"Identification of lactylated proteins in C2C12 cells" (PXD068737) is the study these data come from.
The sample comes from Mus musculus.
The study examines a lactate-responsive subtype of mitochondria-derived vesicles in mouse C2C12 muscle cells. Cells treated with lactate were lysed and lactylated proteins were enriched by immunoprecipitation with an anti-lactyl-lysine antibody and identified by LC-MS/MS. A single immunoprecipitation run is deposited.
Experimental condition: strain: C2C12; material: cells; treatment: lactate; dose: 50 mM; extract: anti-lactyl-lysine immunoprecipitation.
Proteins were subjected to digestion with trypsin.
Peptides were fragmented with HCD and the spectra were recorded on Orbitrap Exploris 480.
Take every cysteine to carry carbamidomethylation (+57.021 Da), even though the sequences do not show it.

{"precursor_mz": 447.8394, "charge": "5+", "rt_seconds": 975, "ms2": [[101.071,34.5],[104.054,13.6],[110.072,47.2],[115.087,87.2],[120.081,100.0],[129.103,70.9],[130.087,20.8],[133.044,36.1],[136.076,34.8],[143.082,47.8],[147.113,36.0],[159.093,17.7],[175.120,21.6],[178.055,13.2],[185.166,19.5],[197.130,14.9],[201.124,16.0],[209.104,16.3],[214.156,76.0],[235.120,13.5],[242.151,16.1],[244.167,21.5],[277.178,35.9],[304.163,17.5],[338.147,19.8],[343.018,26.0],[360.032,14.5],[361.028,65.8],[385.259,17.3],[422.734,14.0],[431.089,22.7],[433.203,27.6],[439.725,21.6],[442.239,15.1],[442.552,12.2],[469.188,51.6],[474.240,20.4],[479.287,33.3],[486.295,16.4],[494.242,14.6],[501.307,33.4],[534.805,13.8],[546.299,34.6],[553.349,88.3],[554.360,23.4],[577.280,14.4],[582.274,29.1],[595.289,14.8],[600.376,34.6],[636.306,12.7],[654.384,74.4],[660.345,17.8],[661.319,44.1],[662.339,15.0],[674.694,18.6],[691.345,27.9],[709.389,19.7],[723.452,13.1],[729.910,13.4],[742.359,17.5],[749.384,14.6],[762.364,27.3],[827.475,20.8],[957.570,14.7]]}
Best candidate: AAACAHPVLCVQPHHIGVAVK, fairly high, 90%
Modifications: only the fixed ones; Calculated monoisotopic mass: 2234.1565 Da; Intensity explained: 27%; Backbone bonds with an ion: 6 of 20; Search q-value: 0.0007; Source protein: Nuclear factor 1 C-type (Nfic, P70255); Precursor neutral mass: 2234.161 Da
Ions assigned: 147.11 y1 | 723.45 y7 | 957.57 y9 | 479.29 y9^2 | 827.48 y15^2 | 674.69 y18^3 | 143.08 b2 | 129.10 y1-18 | 130.09 y1-17 | 534.81 y10-17^2 | 115.09 a2 | 101.07 Imm-Q | 110.07 Imm-H | 133.04 Imm-C(cam)